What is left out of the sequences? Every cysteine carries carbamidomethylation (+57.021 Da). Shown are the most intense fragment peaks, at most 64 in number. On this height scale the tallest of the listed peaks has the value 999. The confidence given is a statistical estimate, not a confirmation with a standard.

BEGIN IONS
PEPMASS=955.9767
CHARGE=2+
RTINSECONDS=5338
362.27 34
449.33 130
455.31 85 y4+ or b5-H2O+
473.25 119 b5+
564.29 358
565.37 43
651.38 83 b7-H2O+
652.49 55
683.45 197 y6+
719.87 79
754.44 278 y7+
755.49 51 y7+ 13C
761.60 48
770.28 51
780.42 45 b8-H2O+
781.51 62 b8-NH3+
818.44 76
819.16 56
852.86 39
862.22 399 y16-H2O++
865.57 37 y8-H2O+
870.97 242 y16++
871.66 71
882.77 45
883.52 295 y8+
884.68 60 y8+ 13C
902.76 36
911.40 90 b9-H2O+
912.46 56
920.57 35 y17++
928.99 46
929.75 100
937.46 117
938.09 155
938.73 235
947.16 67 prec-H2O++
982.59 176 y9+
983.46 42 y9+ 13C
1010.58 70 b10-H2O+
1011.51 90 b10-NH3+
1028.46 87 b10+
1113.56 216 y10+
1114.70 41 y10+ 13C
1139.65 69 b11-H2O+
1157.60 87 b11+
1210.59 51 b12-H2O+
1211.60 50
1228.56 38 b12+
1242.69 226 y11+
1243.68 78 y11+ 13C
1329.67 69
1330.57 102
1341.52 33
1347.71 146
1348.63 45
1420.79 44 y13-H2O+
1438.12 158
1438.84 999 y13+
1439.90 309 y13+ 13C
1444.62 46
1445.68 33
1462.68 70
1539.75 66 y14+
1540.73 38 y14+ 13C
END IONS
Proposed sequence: AVSNTPVEMVEALDSSQK[Label:13C(6)] (99%)
Theoretical neutral mass: 1909.9398 Da; Error: -0.5 ppm; Intensity explained: 65%; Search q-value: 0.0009; From protein: Protein TMA108 (TMA108, P40462)

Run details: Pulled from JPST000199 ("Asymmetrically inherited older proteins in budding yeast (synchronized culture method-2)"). Organism: Saccharomyces cerevisiae. The study seeks yeast proteins whose older copies are preferentially retained by mother cells at division, which may contribute to replicative aging. Virgin G1 cells were grown through one synchronized cycle while newly synthesized proteins were labelled with stable-isotope amino acids; mother and daughter cells were then separated and their proteomes analysed in three datasets, each fractionated. Conditions of this sample: run type: fraction series; material: daughter cells; time: one synchronized cell cycle from virgin G1 cells; fraction: 3. Cleavage enzyme: trypsin. The mass spectrometer used for acquisition was LTQ Orbitrap. Fragments were measured at unit resolution, so match them within 0.5 m/z.